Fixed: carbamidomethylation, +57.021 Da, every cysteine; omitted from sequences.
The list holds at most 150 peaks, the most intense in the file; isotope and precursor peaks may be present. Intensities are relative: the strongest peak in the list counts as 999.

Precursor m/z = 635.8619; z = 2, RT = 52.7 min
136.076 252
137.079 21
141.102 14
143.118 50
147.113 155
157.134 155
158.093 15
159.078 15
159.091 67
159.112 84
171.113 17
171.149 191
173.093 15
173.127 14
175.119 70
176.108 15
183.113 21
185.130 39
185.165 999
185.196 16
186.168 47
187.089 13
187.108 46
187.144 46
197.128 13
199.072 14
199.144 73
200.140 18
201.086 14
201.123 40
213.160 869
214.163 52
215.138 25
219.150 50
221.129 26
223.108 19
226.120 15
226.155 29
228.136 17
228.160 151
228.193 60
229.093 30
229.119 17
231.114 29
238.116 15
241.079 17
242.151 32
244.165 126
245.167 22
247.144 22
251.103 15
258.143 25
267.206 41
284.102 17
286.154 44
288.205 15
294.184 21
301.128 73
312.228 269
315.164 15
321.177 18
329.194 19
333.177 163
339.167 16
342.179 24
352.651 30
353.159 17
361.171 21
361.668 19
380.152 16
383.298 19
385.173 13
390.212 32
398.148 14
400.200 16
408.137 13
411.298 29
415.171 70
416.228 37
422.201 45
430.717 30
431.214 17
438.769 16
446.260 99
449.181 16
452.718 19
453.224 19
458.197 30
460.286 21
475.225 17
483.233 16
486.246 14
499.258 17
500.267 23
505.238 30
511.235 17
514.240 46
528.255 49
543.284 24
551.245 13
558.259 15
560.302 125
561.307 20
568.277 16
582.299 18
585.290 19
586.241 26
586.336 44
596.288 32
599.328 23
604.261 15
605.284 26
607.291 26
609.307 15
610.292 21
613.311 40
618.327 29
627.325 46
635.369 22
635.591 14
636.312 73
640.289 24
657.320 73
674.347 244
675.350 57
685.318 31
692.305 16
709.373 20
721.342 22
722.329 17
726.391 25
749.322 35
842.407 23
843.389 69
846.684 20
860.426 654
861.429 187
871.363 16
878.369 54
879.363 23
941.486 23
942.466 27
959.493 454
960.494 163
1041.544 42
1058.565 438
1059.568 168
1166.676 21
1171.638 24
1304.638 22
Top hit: VIVVWNNIGEK (prob. 99%)
Mods: none | Formula: C59H95N15O16 | Bonds covered: 9 of 10 | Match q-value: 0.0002 | Taxon: Homo sapiens | Observed mass: 1269.709 Da
Peak annotations:
- 143.118: IG-CO internal
- 147.113: y1
- 159.091: imm(W)
- 171.113: IG internal
- 171.149: VV-CO internal
- 185.165: a2
- 186.168: a2 M+1
- 199.144: VV internal
- 200.140: NI-CO internal
- 213.160: b2
- 214.163: b2 M+1
- 228.136: NI internal
- 229.093: NN internal
- 258.143: y2-H2O
- 286.154: VW internal
- 301.128: WN internal
- 312.228: b3
- 315.164: y3-H2O
- 333.177: y3
- 342.179: NNI internal
- 400.200: VWN internal
- 411.298: b4
- 415.171: WNN internal
- 422.201: y7-NH3²⁺
- 430.717: y7²⁺
- 446.260: y4
- 514.240: VWNN internal
- 528.255: WNNI internal
- 543.284: y5-NH3
- 560.302: y5
- 561.307: y5 M+1
- 657.320: y6-NH3
- 674.347: y6
- 675.350: y6 M+1
- 842.407: y7-H2O
- 860.426: y7
- 861.429: y7 M+1
- 941.486: y8-H2O
- 942.466: y8-NH3
- 959.493: y8
- 960.494: y8 M+1
- 1041.544: y9-NH3
- 1058.565: y9
- 1059.568: y9 M+1
- 1171.638: y10

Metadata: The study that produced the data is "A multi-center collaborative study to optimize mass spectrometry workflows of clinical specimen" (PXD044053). Sample source (organism): Homo sapiens. The digestion used trypsin. Tandem mass spectra were obtained by HCD.